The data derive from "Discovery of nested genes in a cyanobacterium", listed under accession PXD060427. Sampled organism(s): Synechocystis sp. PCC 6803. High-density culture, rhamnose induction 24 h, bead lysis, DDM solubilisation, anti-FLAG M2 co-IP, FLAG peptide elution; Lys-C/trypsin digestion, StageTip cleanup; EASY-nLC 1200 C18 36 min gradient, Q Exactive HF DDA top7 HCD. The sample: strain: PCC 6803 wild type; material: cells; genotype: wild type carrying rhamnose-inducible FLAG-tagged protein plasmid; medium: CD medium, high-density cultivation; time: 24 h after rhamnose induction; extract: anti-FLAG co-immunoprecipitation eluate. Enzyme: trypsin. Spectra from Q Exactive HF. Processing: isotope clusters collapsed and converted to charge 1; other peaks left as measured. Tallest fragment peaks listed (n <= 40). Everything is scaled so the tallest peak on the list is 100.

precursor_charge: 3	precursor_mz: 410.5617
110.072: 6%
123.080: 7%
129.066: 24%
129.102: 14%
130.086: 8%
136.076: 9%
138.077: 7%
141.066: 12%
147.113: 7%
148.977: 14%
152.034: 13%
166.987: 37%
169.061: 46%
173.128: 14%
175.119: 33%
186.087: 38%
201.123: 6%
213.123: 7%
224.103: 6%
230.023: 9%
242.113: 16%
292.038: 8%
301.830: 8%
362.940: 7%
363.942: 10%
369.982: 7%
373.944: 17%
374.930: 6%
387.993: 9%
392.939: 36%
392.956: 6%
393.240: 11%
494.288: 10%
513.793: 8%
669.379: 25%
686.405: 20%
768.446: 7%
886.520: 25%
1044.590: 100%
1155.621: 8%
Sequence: GQGTTVGNALRR
Confidence: almost certain, 99%
PTMs: none; Molecular formula: C49H88N20O17; Explained intensity: 53%; Bond coverage: 6 of 11; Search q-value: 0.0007; Species: Synechocystis sp.; Precursor neutral mass: 1228.663 Da; Residues the ladder does not order: G1-Q2, G7-R11
Peaks accounted for:
y10 1044.590
b2-NH3 169.061
b2 186.087
y1 175.119
y6-NH3 669.379
y8 886.520
y6 686.405
internal-TV-CO 173.128
y7 2+ 393.240
y9 2+ 494.288
y11-NH3 1155.621
y10-H2O 2+ 513.793
y7-NH3 768.446
internal-TV 201.123